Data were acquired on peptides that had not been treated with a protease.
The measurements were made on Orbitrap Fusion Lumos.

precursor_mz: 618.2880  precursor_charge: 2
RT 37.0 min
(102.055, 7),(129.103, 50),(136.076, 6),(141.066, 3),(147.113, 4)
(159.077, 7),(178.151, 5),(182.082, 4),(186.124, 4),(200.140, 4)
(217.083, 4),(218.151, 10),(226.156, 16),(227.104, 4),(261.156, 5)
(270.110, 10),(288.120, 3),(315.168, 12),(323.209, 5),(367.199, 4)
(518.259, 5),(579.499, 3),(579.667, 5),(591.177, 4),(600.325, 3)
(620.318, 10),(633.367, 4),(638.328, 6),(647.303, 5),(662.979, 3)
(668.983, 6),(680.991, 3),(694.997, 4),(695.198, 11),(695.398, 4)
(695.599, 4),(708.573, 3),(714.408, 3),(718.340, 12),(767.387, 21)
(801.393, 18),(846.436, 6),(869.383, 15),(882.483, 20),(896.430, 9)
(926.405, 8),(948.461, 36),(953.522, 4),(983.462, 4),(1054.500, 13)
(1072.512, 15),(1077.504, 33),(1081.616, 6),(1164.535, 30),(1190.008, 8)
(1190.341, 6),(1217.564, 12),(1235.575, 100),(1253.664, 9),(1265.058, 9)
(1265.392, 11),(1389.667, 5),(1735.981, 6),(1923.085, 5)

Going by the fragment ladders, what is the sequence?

Given a precursor m/z of 618.2880 and a charge of 2+, the neutral mass equals 1234.561 Da.

Series: y; read from: C-terminus; start: water plus a proton (19.018):
y1 182.082: +163.064 = Y
y3 367.199: +185.117 = a gap that could be G + K
y5 638.328: +271.129 = a gap that could be D + R
y6 801.393: +163.065 = Y
y7 948.461: +147.068 = F
y8 1077.504: +129.043 = E
y9 1164.535: +87.031 = S
Beyond the last y ion, up to the whole peptide (MH+): 71.03 = A

b ladder (N-terminus first), start = proton (1.007):
b2 159.077: +158.070 = a gap that could be A + S, or G + T
b3 288.120: +129.043 = E
b? 869.383: +581.263 = a gap of unknown composition
b? 926.405: +57.022 = G
b? 1054.500: +128.095 = K
Whole peptide (MH+, less water) minus the last b ion: 163.06 = Y

What the steps support is ASEFY<271.129>GKY; they leave the rest open.

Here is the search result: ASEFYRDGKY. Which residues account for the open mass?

Gap 271.129 -> RD (271.128)
Whole peptide: calculated 1234.562 Da, measured 1234.561.

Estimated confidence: very high
Annotation: 182.082 is y1 +Y; 367.199 is y3 +GK; 638.328 is y5 +RD; 801.393 is y6 +Y; 948.461 is y7 +F; 1077.504 is y8 +E; 1164.535 is y9 +S; 159.077 is b2 +AS; 288.120 is b3 +E; 869.383 is b7; 926.405 is b8 +G; 1054.500 is b9 +K; 620.318 is y5-H2O; 141.066 is b2-H2O; 270.110 is b3-H2O; 1235.575 is parent; 102.055 is immonium E; 136.076 is immonium Y